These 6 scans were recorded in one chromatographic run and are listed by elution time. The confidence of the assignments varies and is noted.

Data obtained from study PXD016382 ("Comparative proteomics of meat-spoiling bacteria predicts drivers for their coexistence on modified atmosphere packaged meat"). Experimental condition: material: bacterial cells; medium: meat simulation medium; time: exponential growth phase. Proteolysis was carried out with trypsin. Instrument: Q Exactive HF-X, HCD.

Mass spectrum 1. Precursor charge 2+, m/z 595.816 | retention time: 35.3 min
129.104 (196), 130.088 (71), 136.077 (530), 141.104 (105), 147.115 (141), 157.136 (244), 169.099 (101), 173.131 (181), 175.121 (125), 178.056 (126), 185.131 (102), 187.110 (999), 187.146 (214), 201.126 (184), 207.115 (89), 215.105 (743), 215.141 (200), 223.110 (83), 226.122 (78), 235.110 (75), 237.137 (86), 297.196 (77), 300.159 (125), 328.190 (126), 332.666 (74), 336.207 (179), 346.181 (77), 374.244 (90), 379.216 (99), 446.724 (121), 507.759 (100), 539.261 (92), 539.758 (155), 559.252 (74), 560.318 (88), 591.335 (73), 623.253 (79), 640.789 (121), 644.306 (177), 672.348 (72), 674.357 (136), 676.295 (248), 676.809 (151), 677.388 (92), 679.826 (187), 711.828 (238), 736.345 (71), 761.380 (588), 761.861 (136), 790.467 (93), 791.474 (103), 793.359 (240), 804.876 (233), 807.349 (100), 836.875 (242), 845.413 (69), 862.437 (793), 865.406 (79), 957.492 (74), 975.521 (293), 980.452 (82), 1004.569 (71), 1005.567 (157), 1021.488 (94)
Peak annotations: 129.104: y1-H2O; 130.088: y1-NH3; 147.115: y1; 187.110: a2; 215.105: b2; 328.190: b3; 374.244: y3; 674.357: y6; 845.413: y8-NH3; 862.437: y8; 975.521: y9
Peptide: DVITSNGENLK isolated at M+1 (confidence 99%)
Theoretical neutral mass: 1188.5986 Da
Backbone bonds with an ion: 5 of 10
Organism: Leuconostoc gelidum

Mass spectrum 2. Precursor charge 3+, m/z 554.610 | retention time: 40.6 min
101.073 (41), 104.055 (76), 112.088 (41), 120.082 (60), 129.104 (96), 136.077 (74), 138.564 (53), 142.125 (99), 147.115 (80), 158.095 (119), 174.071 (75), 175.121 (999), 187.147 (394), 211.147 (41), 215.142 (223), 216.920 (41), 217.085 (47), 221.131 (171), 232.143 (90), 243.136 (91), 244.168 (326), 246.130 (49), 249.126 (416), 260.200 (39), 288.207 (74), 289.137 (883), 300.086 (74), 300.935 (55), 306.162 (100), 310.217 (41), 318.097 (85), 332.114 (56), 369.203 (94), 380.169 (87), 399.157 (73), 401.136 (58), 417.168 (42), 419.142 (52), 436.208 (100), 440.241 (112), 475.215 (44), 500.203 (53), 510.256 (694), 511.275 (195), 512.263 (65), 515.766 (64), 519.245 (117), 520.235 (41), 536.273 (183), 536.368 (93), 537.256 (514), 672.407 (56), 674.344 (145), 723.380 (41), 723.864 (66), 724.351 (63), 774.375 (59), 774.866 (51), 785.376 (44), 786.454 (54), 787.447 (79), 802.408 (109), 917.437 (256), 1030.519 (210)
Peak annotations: 101.073: immonium Q; 112.088: immonium R-NH3; 136.077: immonium Y; 158.095: y1-NH3; 175.121: y1; 187.147: a2; 215.142: b2; 232.143: y2; 300.086: int DDS-H2O; 318.097: int DDS; 332.114: int TDD; 369.203: y3; 417.168: int DDSV; 440.241: y4; 511.275: y5; 515.766: y9²⁺; 674.344: y6; 774.375: y14²⁺; 785.376: y7-NH3; 802.408: y7; 917.437: y8; 1030.519: y9
Peptide: ITDDSVIDQYAAHGR isolated at M+1 (confidence 99%)
Theoretical neutral mass: 1659.7853 Da
Backbone bonds with an ion: 11 of 14
Organism: Leuconostoc gelidum

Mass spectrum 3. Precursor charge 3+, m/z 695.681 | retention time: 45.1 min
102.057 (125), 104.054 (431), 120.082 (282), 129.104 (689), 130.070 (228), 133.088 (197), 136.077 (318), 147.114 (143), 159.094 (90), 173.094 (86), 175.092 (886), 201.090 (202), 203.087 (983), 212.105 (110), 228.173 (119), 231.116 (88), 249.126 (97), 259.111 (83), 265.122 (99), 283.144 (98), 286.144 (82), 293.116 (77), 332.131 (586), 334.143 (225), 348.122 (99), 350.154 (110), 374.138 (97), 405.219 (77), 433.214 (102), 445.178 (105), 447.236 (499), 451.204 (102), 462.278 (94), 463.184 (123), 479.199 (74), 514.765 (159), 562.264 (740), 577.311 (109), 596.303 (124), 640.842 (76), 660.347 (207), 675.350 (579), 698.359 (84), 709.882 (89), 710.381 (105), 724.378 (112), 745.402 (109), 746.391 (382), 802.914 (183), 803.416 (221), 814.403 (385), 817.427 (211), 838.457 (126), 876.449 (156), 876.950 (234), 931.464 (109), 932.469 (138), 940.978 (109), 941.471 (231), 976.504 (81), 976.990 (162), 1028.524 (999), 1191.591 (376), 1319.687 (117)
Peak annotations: 102.057: immonium E; 104.054: immonium M; 120.082: immonium F; 136.077: immonium Y; 173.094: int AE-CO; 175.092: a2; 201.090: int AE; 203.087: b2; 212.105: int PN; 228.173: int VK; 283.144: int PNA; 286.144: int DAV; 332.131: b3; 334.143: int FDA; 433.214: int FDAV; 447.236: y4; 451.204: a4; 462.278: int AVKY; 479.199: b4; 514.765: y10²⁺; 562.264: y5; 596.303: y11²⁺; 660.347: y12²⁺; 675.350: y6; 709.882: y13²⁺; 710.381: y13²⁺ M+1; 745.402: y14²⁺; 746.391: y7; 802.914: y15²⁺; 803.416: y15²⁺ M+1; 817.427: y8; 876.449: y16²⁺; 876.950: y16²⁺ M+1; 931.464: y9; 932.469: y9 M+1; 940.978: y17²⁺; 1028.524: y10; 1191.591: y11; 1319.687: y12
Peptide: MAEFDAVKYPNAAIDSQGR isolated at M+2 (confidence 99%)
Theoretical neutral mass: 2081.9840 Da
Backbone bonds with an ion: 14 of 18

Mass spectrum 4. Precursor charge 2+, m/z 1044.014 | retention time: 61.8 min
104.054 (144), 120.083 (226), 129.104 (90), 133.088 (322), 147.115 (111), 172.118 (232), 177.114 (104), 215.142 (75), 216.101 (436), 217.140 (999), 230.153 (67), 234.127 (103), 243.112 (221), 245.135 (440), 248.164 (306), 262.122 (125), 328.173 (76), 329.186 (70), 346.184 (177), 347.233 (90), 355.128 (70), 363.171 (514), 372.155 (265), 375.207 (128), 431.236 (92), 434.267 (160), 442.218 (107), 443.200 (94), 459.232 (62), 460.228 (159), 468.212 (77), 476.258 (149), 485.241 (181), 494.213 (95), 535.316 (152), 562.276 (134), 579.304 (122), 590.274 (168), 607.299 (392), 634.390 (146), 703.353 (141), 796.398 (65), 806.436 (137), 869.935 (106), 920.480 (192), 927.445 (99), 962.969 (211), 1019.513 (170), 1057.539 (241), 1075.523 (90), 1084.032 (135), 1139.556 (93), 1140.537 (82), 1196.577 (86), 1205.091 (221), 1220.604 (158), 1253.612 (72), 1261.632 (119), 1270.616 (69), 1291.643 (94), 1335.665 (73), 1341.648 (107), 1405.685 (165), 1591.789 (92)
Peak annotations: none
Peptide: no confident match

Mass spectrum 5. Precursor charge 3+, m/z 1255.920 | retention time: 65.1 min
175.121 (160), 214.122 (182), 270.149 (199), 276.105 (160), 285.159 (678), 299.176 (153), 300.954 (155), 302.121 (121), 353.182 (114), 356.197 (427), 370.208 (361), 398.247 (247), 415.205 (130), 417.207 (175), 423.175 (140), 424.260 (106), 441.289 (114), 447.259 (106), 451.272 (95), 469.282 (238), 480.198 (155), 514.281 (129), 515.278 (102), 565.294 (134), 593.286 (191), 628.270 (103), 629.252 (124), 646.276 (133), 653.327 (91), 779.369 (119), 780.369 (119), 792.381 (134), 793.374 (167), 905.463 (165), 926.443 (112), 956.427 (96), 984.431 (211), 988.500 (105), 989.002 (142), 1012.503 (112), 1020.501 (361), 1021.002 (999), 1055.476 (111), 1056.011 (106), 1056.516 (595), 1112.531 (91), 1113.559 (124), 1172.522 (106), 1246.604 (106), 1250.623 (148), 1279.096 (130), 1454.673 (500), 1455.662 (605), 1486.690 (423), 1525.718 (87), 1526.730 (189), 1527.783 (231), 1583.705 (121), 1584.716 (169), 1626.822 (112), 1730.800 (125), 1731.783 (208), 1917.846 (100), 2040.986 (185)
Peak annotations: 175.121: y1; 270.149: b3-H2O; 417.207: b4; 628.270: b6-H2O; 629.252: b6-NH3; 646.276: b6; 905.463: y7-NH3; 956.427: y15²⁺; 1020.501: y8-NH3; 1172.522: y19²⁺; 1486.690: y25²⁺; 1730.800: y29-NH3²⁺
Peptide: TSVENDFPGYVLVEMATPHDYNM(ox)TDEAWYVVR isolated at M+1 (confidence 55%)

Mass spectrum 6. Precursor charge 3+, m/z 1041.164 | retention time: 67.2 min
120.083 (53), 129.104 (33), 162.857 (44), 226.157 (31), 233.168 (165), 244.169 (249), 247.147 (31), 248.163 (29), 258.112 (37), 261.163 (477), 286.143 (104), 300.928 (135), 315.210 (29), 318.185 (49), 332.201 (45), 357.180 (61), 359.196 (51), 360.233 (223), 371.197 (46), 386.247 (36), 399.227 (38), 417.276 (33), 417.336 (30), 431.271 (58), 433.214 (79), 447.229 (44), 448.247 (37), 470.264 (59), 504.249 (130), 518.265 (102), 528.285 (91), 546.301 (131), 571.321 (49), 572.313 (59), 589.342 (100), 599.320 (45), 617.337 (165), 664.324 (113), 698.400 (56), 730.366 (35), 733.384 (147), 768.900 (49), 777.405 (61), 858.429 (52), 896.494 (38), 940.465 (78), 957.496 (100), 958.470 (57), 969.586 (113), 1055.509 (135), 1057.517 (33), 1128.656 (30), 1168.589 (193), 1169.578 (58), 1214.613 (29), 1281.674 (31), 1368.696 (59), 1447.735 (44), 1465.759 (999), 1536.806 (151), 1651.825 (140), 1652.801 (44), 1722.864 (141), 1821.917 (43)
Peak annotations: 129.104: y1-H2O; 226.157: y2-H2O; 244.169: y2; 359.196: y3; 730.366: y6; 858.429: y7; 940.465: y8-NH3; 957.496: y8; 1057.517: b10-H2O
Peptide: ITEDSDTTLVEEMIEDENVVQEEIDPK isolated at M+1 (confidence 60%)